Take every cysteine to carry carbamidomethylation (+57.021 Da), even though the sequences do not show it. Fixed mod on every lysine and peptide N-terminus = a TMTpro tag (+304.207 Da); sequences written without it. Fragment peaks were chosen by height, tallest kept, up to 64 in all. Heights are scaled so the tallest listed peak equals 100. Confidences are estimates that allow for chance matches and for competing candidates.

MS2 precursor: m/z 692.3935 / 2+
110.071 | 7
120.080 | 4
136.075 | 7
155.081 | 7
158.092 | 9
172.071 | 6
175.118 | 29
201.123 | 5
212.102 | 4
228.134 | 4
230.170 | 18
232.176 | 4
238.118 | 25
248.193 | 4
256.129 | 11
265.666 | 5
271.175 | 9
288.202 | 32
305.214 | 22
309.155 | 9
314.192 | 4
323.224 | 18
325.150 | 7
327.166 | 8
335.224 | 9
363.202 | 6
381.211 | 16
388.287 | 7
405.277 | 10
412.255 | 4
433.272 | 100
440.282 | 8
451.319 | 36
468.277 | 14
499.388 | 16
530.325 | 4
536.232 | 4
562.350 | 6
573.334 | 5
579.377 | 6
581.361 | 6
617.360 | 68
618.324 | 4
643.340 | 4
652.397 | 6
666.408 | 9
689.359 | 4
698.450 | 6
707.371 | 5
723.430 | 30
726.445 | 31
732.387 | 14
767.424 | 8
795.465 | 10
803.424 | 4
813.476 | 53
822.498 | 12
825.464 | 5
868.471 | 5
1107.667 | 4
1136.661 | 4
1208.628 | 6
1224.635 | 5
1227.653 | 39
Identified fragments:
y1: 175.12
y2: 288.20
y5: 617.36
y6: 732.39
y7: 803.42
b1: 468.28
b2: 581.36
b3: 652.40
b4: 767.42
b5: 868.47
y1-NH3: 158.09
y2-NH3: 271.18
a1: 440.28
imm. Y: 136.08
tag ion: 305.21
Best match: YIAN[Deamidated]TVELR [0.99]
PTMs: deamidation on N4 | Molecular formula: C56[13C]7H103N13[15N]2O19 | Theoretical neutral mass: 1382.7730 Da | Precursor mass error: -0.4 ppm | Protein match: Dolichyl-diphosphooligosaccharide--protein glycosyltransferase subunit 2 (Rpn2, Q9DBG6) | Position in protein: 358-366

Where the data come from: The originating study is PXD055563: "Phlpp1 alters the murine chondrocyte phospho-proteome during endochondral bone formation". organism=Mus musculus. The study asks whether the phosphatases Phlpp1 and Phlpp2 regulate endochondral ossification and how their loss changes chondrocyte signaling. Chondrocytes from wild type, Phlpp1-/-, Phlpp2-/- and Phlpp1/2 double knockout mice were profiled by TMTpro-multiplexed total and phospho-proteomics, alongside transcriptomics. Experimental condition: material: chondrocytes; extract: total protein (unenriched); fraction: 10. The digesting enzyme was trypsin. Spectra were acquired on Orbitrap Fusion Lumos.